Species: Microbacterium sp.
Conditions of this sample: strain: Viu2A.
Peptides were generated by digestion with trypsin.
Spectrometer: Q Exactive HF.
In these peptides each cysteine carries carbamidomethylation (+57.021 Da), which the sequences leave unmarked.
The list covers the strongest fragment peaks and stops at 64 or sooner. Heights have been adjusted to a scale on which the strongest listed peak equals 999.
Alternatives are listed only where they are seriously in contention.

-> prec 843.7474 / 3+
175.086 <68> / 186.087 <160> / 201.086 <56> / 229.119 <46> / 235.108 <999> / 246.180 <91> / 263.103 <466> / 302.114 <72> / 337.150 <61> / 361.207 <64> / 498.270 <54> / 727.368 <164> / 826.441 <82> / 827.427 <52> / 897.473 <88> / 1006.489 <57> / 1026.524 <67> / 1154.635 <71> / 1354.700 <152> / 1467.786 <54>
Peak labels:
| m/z | ion |
|---|---|
| 186.087 | int(GQ) |
| 201.086 | int(AE) |
| 229.119 | int(ID) |
| 235.108 | a2 |
| 246.180 | y2 |
| 263.103 | b2 |
| 302.114 | b3-H2O |
| 361.207 | y3 |
| 498.270 | y4 |
| 727.368 | y6 |
| 826.441 | y7 |
| 827.427 | y14(2+) |
| 897.473 | y8 |
| 1026.524 | y9 |
| 1154.635 | y10 |
| 1354.700 | y12 |
| 1467.786 | y13 |
Peptide call: DFGQAEIDWLAEKEAVTQHDVK
Estimated confidence: confident
Modified residues: none
Chemical formula: C112H169N29O38
Theoretical neutral mass: 2528.2183 Da
Bonds covered: 12 of 21
From protein: Adenylosuccinate lyase (purB, A0ACD4BAY7)
Precursor neutral mass: 2528.220 Da
Order not shown by the fragments: D1-F2, G3-D8, A11-E12, T17-Q18, V21-K22